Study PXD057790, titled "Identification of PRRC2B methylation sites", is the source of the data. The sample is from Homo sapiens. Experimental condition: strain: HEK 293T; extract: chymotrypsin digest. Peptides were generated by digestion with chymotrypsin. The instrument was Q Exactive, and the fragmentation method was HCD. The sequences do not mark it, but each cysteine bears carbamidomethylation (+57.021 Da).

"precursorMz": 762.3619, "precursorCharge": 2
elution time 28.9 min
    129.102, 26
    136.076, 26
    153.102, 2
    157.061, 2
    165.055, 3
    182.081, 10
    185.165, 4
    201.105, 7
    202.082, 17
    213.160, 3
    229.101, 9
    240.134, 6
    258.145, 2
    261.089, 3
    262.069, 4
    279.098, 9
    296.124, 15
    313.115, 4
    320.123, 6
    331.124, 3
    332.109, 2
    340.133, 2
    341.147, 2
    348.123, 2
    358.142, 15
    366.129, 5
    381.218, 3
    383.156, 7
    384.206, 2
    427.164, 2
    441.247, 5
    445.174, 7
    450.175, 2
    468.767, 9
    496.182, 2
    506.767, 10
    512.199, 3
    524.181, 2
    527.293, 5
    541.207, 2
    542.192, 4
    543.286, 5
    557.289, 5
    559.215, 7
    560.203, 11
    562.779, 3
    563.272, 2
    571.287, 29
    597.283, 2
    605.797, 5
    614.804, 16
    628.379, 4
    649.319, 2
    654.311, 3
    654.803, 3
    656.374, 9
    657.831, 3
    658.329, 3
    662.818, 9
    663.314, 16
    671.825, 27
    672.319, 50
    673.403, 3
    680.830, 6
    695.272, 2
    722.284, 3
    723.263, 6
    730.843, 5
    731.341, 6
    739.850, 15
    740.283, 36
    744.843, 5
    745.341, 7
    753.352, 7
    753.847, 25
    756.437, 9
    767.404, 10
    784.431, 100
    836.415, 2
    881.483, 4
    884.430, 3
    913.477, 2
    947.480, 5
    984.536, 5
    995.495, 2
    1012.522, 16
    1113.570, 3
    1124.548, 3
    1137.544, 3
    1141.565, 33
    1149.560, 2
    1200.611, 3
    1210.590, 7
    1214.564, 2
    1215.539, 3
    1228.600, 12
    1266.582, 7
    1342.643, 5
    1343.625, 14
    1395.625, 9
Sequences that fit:
* KEERLQPMESNY - 99%
Theoretical neutral mass: 1522.7086 Da
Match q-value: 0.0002
Species: Homo sapiens
Measured neutral mass: 1522.709 Da
Residues the ladder does not order: none
Peak identities: 182.08 -> y1 | 296.12 -> y2 | 383.16 -> y3 | 512.20 -> y4 | 1137.54 -> y9 | 1266.58 -> y10 | 1395.63 -> y11 | 258.15 -> b2 | 543.29 -> b4 | 656.37 -> b5 | 784.43 -> b6 | 881.48 -> b7 | 441.25 -> b7^2 | 1012.52 -> b8 | 506.77 -> b8^2 | 1141.57 -> b9 | 571.29 -> b9^2 | 1228.60 -> b10 | 614.80 -> b10^2 | 1342.64 -> b11 | 671.83 -> b11^2 | 279.10 -> y2-NH3 | 366.13 -> y3-NH3 | 722.28 -> y6-H2O | 723.26 -> y6-NH3 | 240.13 -> b2-H2O | 767.40 -> b6-NH3 | 384.21 -> b6-NH3^2 | 995.50 -> b8-NH3 | 1124.55 -> b9-NH3 | 562.78 -> b9-NH3^2 | 1210.59 -> b10-H2O | 605.80 -> b10-H2O^2 | 662.82 -> b11-H2O^2 | 663.31 -> b11-NH3^2 | 628.38 -> a5 | 756.44 -> a6 | 984.54 -> a8 | 1113.57 -> a9 | 1200.61 -> a10 | 753.35 -> precursor-H2O^2 | 753.85 -> precursor-NH3^2 | 201.11 -> int PM-CO | 202.08 -> int SN | 229.10 -> int PM | 261.09 -> int ME | 313.12 -> int ESN-H2O | 331.12 -> int ESN | 340.13 -> int PME-H2O | 348.12 -> int MES | 358.14 -> int PME | 445.17 -> int PMES | 527.29 -> int ERLQ | 559.22 -> int PMESN | 136.08 -> Y immonium